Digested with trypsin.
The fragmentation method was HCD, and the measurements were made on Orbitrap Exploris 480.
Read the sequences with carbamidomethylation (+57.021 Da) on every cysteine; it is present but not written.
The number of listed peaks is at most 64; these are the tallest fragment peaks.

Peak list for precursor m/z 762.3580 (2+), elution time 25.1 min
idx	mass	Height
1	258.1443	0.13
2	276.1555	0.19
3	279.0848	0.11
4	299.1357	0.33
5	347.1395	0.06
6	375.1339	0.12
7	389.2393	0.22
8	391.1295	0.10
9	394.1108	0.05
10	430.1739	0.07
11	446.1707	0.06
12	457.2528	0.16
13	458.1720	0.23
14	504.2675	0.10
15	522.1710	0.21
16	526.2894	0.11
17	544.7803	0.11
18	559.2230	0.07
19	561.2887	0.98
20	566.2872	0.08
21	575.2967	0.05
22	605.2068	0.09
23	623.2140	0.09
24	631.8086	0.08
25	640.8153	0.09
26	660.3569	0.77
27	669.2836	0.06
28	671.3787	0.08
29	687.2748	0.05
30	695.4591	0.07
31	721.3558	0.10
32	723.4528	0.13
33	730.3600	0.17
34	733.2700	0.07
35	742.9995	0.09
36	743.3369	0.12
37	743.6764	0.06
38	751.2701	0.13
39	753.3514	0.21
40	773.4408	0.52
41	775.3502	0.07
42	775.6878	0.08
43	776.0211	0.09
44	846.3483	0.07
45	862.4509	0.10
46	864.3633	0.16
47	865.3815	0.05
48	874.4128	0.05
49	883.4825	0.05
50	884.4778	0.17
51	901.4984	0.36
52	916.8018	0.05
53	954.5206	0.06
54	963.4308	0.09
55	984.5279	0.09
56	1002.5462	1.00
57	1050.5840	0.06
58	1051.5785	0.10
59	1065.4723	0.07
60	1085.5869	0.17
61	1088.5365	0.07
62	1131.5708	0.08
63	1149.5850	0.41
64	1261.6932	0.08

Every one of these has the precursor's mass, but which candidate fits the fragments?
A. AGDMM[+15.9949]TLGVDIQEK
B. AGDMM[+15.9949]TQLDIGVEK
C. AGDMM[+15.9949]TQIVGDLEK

C, sequence AGDMM[+15.9949]TQIVGDLEK.

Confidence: 99%
Identified fragments: 258.1443 = y2-H2O+; 276.1555 = y2+; 279.0848 = int MM[+15.9949]; 347.1395 = a4+; 375.1339 = b4+; 389.2393 = y3+; 394.1108 = int DMM[+15.9949]; 458.1720 = b5-CH4SO+; 504.2675 = y4+; 522.1710 = b5+; 561.2887 = y5+; 566.2872 = y10-H2O++; 575.2967 = y10++; 605.2068 = b6-H2O+; 623.2140 = b6+; 631.8086 = y11-H2O++; 640.8153 = y11++; 660.3569 = y6+; 687.2748 = b7-CH4SO+; 730.3600 = p-CH4SO++; 733.2700 = b7-H2O+; 751.2701 = b7+; 753.3514 = p-H2O++; 773.4408 = y7+; 846.3483 = b8-H2O+; 864.3633 = b8+; 883.4825 = y8-H2O+; 884.4778 = y8-NH3+; 901.4984 = y8+; 963.4308 = b9+; 984.5279 = y9-H2O+; 1002.5462 = y9+; 1085.5869 = y10-CH4SO+; 1131.5708 = y10-H2O+; 1149.5850 = y10+